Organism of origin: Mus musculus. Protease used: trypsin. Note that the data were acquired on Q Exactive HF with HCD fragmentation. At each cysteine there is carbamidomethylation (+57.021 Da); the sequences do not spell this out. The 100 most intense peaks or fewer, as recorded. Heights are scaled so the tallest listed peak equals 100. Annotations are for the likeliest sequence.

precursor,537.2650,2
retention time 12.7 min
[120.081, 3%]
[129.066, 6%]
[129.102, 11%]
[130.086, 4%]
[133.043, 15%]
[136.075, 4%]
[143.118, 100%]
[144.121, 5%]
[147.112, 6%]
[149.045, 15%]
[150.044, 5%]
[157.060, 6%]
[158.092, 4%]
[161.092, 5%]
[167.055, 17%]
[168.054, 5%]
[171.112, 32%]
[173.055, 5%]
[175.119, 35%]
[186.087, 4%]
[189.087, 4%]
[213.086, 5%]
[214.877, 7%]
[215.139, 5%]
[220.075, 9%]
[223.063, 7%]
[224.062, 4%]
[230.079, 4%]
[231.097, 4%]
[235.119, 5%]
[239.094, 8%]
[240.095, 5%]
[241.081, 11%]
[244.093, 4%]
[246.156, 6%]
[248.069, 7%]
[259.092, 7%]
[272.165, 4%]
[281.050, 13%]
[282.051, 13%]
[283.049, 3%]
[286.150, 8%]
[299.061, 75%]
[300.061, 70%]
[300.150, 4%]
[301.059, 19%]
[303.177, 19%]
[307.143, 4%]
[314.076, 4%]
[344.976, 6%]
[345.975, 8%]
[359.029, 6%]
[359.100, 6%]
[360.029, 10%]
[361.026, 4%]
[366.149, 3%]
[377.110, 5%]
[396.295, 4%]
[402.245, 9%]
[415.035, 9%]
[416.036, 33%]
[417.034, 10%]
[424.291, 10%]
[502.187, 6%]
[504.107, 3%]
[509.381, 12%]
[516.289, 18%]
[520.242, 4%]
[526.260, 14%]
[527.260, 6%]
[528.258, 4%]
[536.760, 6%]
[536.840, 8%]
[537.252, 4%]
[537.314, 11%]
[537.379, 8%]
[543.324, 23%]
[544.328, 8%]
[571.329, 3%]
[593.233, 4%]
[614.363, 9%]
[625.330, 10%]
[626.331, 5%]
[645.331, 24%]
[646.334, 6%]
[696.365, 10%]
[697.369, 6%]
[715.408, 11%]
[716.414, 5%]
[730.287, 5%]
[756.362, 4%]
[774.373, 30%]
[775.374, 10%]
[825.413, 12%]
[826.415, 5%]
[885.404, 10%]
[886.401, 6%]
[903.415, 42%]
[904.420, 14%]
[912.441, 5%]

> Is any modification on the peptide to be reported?
Modifications to report: none.

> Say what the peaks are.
[(175.119, "y1"), (303.177, "y2"), (402.245, "y3"), (516.289, "y4"), (645.331, "y5"), (774.373, "y6"), (903.415, "y7"), (171.112, "b2"), (158.092, "y1-NH3"), (286.150, "y2-NH3"), (756.362, "y6-H2O"), (885.404, "y7-H2O"), (143.118, "a2"), (144.121, "a2 isotope"), (646.334, "y5 isotope"), (775.374, "y6 isotope"), (886.401, "y7-H2O isotope"), (904.420, "y7 isotope")]

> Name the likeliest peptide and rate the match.
1. GIEEENVQR 99%

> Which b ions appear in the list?
b2.